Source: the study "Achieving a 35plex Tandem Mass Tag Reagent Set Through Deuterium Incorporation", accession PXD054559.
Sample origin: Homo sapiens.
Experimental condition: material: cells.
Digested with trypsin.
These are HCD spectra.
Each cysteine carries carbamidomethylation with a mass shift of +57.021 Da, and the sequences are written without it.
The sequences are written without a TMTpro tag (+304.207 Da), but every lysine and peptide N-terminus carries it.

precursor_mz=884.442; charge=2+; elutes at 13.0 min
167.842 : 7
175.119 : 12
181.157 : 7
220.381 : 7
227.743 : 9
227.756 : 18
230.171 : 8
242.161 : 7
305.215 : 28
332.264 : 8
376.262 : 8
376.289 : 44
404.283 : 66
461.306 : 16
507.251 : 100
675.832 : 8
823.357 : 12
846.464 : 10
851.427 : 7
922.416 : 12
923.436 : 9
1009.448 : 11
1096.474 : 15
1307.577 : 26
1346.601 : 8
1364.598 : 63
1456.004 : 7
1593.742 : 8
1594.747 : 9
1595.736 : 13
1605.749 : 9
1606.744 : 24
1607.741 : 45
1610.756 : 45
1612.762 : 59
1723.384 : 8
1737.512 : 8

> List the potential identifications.
VGPGGSSVGSGDASSSR
Reliability: very high
Alternatives: nothing close

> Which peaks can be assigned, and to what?
y1 at 175.12; intact tag at 305.22; a1 at 376.29; b1 at 404.28; b2 at 461.31; y5 at 507.25; y9 at 823.36; b7 at 846.46; y10 at 922.42; y11 at 1009.45; y12 at 1096.47; y15 at 1307.58; y16-H2O at 1346.60; y16 at 1364.60; b16 at 1593.74; b16 isotope at 1594.75